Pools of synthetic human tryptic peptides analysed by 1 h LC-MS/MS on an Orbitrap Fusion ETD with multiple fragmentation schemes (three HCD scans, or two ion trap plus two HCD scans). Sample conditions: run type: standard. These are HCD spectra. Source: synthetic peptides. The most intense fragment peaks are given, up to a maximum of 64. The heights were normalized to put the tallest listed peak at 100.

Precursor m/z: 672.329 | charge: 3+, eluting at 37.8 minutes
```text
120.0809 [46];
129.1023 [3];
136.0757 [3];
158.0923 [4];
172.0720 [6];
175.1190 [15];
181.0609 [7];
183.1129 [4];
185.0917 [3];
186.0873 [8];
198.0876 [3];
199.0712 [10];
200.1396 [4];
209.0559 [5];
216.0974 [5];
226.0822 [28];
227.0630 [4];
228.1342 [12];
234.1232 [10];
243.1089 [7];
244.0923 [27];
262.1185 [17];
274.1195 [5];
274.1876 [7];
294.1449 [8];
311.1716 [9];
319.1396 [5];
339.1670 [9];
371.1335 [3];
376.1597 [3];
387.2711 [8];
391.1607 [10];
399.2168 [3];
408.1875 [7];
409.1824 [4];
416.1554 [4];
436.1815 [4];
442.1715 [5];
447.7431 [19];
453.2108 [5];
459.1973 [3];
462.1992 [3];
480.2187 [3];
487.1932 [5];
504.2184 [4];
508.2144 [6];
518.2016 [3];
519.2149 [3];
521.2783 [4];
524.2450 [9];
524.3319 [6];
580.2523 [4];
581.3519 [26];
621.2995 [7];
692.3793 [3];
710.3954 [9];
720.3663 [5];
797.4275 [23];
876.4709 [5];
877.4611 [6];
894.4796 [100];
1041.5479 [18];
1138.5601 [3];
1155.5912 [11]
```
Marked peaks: 175.12 -> y1, 274.19 -> y2, 387.27 -> y3, 524.33 -> y4, 581.35 -> y5, 710.40 -> y6, 797.43 -> y7, 399.22 -> y7++, 894.48 -> y8, 447.74 -> y8++, 1041.55 -> y9, 521.28 -> y9++, 1155.59 -> y10, 244.09 -> b2, 158.09 -> y1-NH3, 692.38 -> y6-H2O, 876.47 -> y8-H2O, 877.46 -> y8-NH3, 1138.56 -> y10-NH3, 226.08 -> b2-H2O, 227.06 -> b2-NH3, 339.17 -> b3-H2O, 453.21 -> b4-H2O, 524.25 -> b5-H2O, 216.10 -> a2, 172.07 -> internal GN, 185.09 -> internal PS, 186.09 -> internal NA, 200.14 -> internal NL-CO, 228.13 -> internal NL, 234.12 -> internal NF-CO, 243.11 -> internal NAG, 262.12 -> internal NF, 319.14 -> internal GNF, 376.16 -> internal NFN, 508.21 -> internal PSEGH, 621.30 -> internal PSEGHL, 120.08 -> immonium F
Putative IDs:
- ENLNAGNFNFPSEGHLVR | 99%
Modifications: none; Molecular formula: C88H131N27O28; Theoretical neutral mass: 2013.9657 Da; Intensity explained: 80%; Measured neutral mass: 2013.965 Da; Residues whose order the peaks leave open: E1-N2, L3-F8